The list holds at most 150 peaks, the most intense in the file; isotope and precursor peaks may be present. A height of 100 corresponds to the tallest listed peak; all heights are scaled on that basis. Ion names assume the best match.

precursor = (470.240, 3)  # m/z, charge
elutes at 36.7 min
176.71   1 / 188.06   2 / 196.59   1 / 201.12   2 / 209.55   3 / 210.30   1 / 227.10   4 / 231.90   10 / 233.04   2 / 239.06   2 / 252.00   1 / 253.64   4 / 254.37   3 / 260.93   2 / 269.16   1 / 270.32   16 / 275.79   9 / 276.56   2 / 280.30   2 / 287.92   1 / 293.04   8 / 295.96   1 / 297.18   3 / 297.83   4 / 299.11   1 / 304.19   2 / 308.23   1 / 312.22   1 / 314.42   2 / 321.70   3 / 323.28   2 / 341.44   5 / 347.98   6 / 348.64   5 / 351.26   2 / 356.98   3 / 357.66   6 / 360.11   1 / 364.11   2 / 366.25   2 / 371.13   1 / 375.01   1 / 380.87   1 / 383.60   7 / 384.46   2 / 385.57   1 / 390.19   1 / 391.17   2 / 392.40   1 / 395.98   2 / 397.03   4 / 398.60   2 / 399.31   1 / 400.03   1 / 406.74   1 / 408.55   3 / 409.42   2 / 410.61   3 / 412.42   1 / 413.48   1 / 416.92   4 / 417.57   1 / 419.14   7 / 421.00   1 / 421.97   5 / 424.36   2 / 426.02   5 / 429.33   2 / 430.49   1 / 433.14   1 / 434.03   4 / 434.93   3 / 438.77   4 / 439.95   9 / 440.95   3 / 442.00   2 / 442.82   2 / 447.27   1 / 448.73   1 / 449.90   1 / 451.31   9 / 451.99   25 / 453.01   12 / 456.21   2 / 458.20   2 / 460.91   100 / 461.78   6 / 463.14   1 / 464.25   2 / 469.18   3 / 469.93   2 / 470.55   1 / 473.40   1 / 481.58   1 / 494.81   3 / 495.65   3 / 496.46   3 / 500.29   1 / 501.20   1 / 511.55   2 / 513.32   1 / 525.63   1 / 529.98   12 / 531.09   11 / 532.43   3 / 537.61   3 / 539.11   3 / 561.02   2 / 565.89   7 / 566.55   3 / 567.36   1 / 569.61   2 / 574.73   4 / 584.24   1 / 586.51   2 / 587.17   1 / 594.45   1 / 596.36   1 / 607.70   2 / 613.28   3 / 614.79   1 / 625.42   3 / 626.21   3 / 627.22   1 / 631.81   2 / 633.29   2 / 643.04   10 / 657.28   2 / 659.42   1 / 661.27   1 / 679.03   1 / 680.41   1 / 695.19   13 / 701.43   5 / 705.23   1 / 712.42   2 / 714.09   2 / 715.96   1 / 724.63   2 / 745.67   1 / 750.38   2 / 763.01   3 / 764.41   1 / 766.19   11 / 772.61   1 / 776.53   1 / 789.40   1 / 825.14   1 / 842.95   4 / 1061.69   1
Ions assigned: 419.14 [y5]; 695.19 [y7 +EF]; 766.19 [y8 +A]; 383.60 [y8(2+)]; 439.95 [y9(2+) +I]; 529.98 [b6]; 643.04 [b7 +I]; 714.09 [b8 +A]
Candidate: SSNLGAIAEFASGGK - 99%
Intensity explained: 12% | Bonds covered: 4 of 14 | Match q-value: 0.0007 | From protein: Pyruvate-ferredoxin/flavodoxin oxidoreductase (C8U37_108128, A0A2T5IL92) | Location: 1010-1024 | Order not shown by the fragments: S1-A6, E9-F10, A11-K15

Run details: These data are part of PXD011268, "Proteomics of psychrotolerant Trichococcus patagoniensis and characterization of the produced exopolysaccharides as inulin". The origin of the sample is Trichococcus patagoniensis. Experimental condition: strain: DSM 18806T; material: cells; treatment: growth at 30 °C; extract: French press lysate, in-gel tryptic digest; fraction: gel slice d. Proteins were digested with trypsin. The measurements used LTQ Orbitrap as the mass spectrometer and CID for fragmentation. Fragment masses are of low resolution, good to about 0.5 m/z.